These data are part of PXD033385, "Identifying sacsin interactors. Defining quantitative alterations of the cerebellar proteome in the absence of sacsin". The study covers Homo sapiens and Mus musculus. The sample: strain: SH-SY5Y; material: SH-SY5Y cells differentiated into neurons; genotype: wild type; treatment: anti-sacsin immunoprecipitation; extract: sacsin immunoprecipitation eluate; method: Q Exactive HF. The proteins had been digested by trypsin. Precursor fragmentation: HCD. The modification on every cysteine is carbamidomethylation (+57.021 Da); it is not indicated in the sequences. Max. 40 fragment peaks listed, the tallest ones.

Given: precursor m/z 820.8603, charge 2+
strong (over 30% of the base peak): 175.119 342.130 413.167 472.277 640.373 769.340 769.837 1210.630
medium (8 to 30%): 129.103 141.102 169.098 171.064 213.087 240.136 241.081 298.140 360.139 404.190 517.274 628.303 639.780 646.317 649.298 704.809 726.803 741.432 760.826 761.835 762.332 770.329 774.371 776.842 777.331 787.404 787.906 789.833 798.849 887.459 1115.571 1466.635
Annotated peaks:
| m/z | ion |
|---|---|
| 175.12 | y1+ |
| 404.19 | y3+ |
| 517.27 | y4+ |
| 646.32 | y5+ |
| 774.37 | y6+ |
| 887.46 | y7+ |
| 1115.57 | y9+ |
| 770.33 | y12++ |
| 628.30 | y5-H2O+ |
Call: TNEKVELQELNDR, carrying an iron(III) ion in place of three protons (+52.911 Da) at an undetermined site (probable)
Observed mass: 1639.706 Da